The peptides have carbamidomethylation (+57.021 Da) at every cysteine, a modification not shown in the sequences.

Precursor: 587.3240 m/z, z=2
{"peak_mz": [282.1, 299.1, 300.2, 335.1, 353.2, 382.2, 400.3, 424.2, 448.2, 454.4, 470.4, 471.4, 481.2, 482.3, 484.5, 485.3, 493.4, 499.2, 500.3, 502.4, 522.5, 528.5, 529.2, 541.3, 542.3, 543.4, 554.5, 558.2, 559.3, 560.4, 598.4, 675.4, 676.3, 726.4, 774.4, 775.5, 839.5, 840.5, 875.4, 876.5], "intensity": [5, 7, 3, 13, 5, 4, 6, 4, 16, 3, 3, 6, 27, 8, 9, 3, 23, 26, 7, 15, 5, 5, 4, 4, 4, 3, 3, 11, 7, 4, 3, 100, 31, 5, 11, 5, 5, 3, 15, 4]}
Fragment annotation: y2 +CR 335.1 | y3 +L 448.2 | y5 +VQ 675.4 | y6 +V 774.4 | y7 +T 875.4 | y8^2+ +Q 502.4 | b3 +VAQ 299.1 | b4 +T 400.3 | b5 +V 499.2 | b6 +V 598.4 | b7 +Q 726.4 | b8 +L 839.5 | y4-H2O 558.2 | y8-H2O^2+ 493.4 | b3-NH3 282.1 | b4-H2O 382.2 | b5-H2O 481.2 | b5 13C 500.3 | y5 13C 676.3 | y6 13C 775.5 | b8 13C 840.5 | y7 13C 876.5
ID: VAQTVVQLCR (almost certain, 99%)
Monoisotopic mass: 1172.6336 Da | Precursor mass error: -0.1 ppm | Intensity explained: 81% | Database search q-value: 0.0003 | From protein: Importin N-terminal domain-containing protein (TCDM_07317, V5BAA2) | Location: 475-484 | Residues whose order the peaks leave open: V1-A2, C9-R10

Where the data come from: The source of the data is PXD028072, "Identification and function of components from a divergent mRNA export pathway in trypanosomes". The origin of the sample is Trypanosoma cruzi Dm28c. Cleaved with trypsin. Instrument for these spectra: LTQ Orbitrap XL ETD. Expect fragment mass errors of up to 0.5 m/z.